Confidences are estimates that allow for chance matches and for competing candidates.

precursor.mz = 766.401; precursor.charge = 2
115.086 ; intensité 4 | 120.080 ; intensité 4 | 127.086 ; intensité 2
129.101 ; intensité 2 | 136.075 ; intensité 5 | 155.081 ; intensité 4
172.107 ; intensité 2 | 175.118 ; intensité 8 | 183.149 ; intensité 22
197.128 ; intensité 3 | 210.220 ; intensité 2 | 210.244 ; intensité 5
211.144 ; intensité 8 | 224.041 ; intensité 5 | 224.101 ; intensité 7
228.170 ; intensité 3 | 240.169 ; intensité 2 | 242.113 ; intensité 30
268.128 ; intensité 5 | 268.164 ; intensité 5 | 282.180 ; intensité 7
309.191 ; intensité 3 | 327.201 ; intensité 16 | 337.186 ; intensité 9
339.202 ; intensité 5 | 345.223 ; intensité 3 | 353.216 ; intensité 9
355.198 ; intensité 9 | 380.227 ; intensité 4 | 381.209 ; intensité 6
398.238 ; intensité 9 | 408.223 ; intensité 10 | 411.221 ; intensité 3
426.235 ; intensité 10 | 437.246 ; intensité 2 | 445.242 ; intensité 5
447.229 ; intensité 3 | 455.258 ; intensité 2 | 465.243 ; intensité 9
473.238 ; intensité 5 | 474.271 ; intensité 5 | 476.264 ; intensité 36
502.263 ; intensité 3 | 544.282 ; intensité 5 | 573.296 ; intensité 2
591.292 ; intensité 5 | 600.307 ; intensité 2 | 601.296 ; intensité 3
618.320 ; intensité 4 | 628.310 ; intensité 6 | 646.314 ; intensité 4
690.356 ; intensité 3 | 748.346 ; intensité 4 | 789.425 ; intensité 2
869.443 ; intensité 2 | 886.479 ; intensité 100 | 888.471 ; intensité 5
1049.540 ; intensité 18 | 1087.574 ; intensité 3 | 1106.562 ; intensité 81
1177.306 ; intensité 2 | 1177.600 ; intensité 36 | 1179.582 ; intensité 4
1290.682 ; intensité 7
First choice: SGPLAGYPVVDMGIR (prob. 99%)
Modifications: none
Monoisotopic mass: 1530.7864 Da
Bond coverage: 11 of 14
Annotation: 886.479: y8, 1106.562: y10, 1177.600: y11, 476.264: y4, 242.113: b3, 183.149: int PL-CO, 1049.540: y9, 327.201: a4, 408.223: b5-H2O, 426.235: b5, 355.198: b4, 398.238: a5, 465.243: b6-H2O, 337.186: b4-H2O, 175.118: y1, 211.144: int PL, 224.101: b3-H2O, 1290.682: y12, 282.180: int PLA, 628.310: b7-H2O, 268.164: int GPL, 591.292: y5, 339.202: int GPLA, 136.075: imm. Y, 618.320: a7, 155.081: int GP, 646.314: b7, 690.356: y6, 411.221: int PVVD, 197.128: int PV, 502.263: int PLAGY, 345.223: y3, 789.425: y7, 869.443: y8-NH3, 127.086: int GP-CO

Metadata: Proteolytic enzyme: trypsin. The measurements were made on Q Exactive HF.